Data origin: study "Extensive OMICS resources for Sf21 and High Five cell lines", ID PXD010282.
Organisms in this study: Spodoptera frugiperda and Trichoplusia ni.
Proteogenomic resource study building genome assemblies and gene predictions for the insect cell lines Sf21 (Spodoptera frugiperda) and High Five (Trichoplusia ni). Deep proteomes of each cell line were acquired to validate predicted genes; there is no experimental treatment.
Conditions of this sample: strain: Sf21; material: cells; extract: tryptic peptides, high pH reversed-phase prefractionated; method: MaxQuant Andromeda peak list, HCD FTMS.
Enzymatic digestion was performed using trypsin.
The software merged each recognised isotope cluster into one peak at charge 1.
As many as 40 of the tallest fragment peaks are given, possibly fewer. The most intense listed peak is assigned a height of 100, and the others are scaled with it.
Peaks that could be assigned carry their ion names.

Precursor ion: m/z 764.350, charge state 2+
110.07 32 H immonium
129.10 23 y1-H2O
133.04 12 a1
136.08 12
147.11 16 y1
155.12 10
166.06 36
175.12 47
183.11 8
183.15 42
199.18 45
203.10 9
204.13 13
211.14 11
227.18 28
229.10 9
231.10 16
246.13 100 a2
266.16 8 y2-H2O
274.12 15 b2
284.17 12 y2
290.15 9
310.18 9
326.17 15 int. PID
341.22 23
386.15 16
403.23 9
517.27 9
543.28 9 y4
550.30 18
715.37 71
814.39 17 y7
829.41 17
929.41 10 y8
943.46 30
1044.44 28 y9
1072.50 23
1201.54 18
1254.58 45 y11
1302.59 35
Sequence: C[Carbamidomethyl]LPIDDGVDQMHK (0.99)
PTMs: carbamidomethylation on C1
Share of listed intensity explained: 37%
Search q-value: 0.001
Neutral mass: 1526.685 Da